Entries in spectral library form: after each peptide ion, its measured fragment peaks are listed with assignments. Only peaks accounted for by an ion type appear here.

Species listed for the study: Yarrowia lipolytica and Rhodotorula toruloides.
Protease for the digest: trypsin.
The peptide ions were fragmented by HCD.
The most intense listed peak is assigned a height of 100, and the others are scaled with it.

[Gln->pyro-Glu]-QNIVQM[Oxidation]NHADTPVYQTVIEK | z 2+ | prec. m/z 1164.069
129.1017   2 y(1)-H2O+
136.0746   3 Y immonium
147.1119   4 y(1)+
258.1447   4 y(2)-H2O+
276.1541   7 y(2)+
292.1289   4 YQ internal
311.1686   4 a(3)+
339.1636   5 b(3)+
375.1665   7 VQM[Oxidation] internal
389.2405   11 y(3)+
488.3074   4 y(4)+
589.3566   8 y(5)+
713.3384   4 b(6)+
717.4163   4 y(6)+
724.3351   4 b(13)++
911.4175   7 b(16)-H2O++
920.4174   7 b(16)++
936.4373   5 y(16)-H2O++
945.4572   4 y(16)++
964.4186   5 b(8)+
1035.4672   4 b(9)+
1076.6023   16 y(9)+
1132.0690   100 parent-CH4SO++
1150.4907   7 b(10)+
1155.0627   13 parent-H2O++
1177.6526   6 y(10)+
1251.5369   17 b(11)+
1292.6892   5 y(11)+
1363.7068   9 y(12)+
1383.6616   5 b(13)-CH4SO+
1447.6626   16 b(13)+
1500.7833   4 y(13)+
1610.7277   6 b(14)+
1614.8062   5 y(14)+
1938.9048   5 b(17)+
Probability correct: 0.99

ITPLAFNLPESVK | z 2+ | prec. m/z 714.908
120.0798   4 F immonium
129.1016   2 y(1)-H2O+
130.0853   3 y(1)-NH3+
147.1116   4 y(1)+
183.1481   11 PL-CO internal
187.1428   7 a(2)+
197.1269   3 b(2)-H2O+
211.1431   9 PL internal
215.1380   5 b(2)+
282.1803   8 PLA internal
294.1787   2 b(3)-H2O+
312.1913   1 b(3)+
315.2063   2 y(3)-H2O+
333.2093   2 y(3)+
429.2513   2 PLAF internal
496.3129   1 b(5)+
543.2920   1 PLAFN internal
559.3093   13 y(5)+
607.8428   100 y(11)++
643.3729   1 b(6)+
656.3784   3 PLAFNL internal
658.3667   6 y(12)++
672.3887   4 y(6)+
705.9005   3 parent-H2O++
786.4368   9 y(7)+
933.5058   20 y(8)+
1004.5410   31 y(9)+
1117.6293   7 y(10)+
1214.6758   23 y(11)+
1315.7343   1 y(12)+
Probability correct: 0.99

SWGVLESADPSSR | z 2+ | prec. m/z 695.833
159.0916   2 W immonium
175.1182   3 y(1)+
215.1376   4 LE-CO internal
243.1350   3 LE internal
246.1226   26 a(2)+
274.1176   35 b(2)+
331.1393   52 b(3)+
343.1742   3 WGV internal
402.2127   21 a(4)+
412.1953   5 b(4)-H2O+
430.2076   18 b(4)+
446.2352   63 y(4)+
515.2943   5 a(5)+
525.2835   6 b(5)-H2O+
543.2919   8 b(5)+
561.2622   8 y(5)+
632.2974   13 y(6)+
672.3309   4 b(6)+
719.3311   47 y(7)+
830.3572   5 y(8)-H2O+
848.3735   59 y(8)+
945.4305   3 b(9)+
961.4581   100 y(9)+
1060.5255   14 y(10)+
1117.5464   61 y(11)+
Probability correct: 0.99

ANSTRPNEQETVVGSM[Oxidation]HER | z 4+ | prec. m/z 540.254
158.0919   5 a(2)+
169.0600   21 b(2)-NH3+
175.1183   7 y(1)+
186.0866   29 b(2)+
344.5042   5 y(9)+++
345.1868   6 STR internal
366.6573   21 y(6)++
384.1937   7 y(7)-CH4SO++
416.1917   38 y(7)++
427.1909   8 b(8)-NH3++
441.2196   8 y(3)+
465.7240   10 y(8)++
469.2035   5 PNEQ internal
491.2231   10 b(9)-NH3++
511.2312   4 y(13)+++
513.2379   20 b(5)-NH3+
516.2507   22 y(9)++
535.7520   14 parent-H2O++++
535.9996   17 parent-NH3++++
548.7732   7 y(10)-CH4SO++
571.7679   13 y(10)-H2O++
580.7714   17 y(10)++
629.2974   14 y(16)+++
644.8029   6 y(11)++
658.3099   100 y(17)+++
668.3099   22 y(6)-CH4SO+
675.2926   8 y(5)+
696.3275   15 y(18)+++
732.3094   69 y(6)+
767.3776   12 y(7)-CH4SO+
831.3771   47 y(7)+
930.4448   13 y(8)+
Probability correct: 0.99

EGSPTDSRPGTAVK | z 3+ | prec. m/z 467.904
129.1018   9 y(1)-H2O+
130.0857   8 y(1)-NH3+
147.1124   15 y(1)+
157.0966   3 SP-CO internal
169.0606   9 b(2)-H2O+
171.1125   6 AV internal
185.0937   2 SP internal
187.0713   3 b(2)+
199.1074   3 PT internal
246.1811   4 y(2)+
256.0927   7 b(3)-H2O+
296.1246   4 PTD-H2O internal
314.1349   6 PTD internal
364.7240   4 y(7)++
376.8717   100 y(11)+++
405.8817   7 y(12)+++
408.2402   57 y(8)++
454.1938   2 b(5)-H2O+
465.7540   43 y(9)++
507.2724   7 y(10)-H2O++
516.2779   66 y(10)++
555.7971   8 y(11)-H2O++
557.2653   2 PTDSR internal
564.8041   92 y(11)++
572.3380   10 y(6)+
608.3190   14 y(12)++
636.8342   9 y(13)++
815.4735   4 y(8)+
930.4998   3 y(9)+
1031.5487   4 y(10)+
Probability correct: 0.99

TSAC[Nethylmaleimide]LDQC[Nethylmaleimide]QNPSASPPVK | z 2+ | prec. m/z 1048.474
147.1122   3 y(1)+
171.0749   7 b(2)-H2O+
242.1130   10 b(3)-H2O+
260.1241   5 b(3)+
300.1002   7 AC[Nethylmaleimide] internal
314.1510   6 C[Nethylmaleimide]L-CO internal
342.1450   4 C[Nethylmaleimide]L internal
343.2327   9 y(3)+
440.2859   100 y(4)+
457.1763   5 C[Nethylmaleimide]LD internal
460.1834   6 a(4)+
470.1726   5 b(4)-H2O+
488.1807   9 b(4)+
527.3174   25 y(5)+
583.2520   5 b(5)-H2O+
598.3568   7 y(6)+
601.2650   5 b(5)+
716.2900   7 b(6)+
782.4398   56 y(8)+
896.4832   20 y(9)+
1024.5410   17 y(10)+
1252.5989   35 y(11)+
1314.5049   10 b(10)+
1363.6251   11 y(12)-NH3+
1380.6578   22 y(12)+
1495.6787   34 y(13)+
1608.7480   8 y(14)+
1656.6405   6 b(14)+
Probability correct: 0.99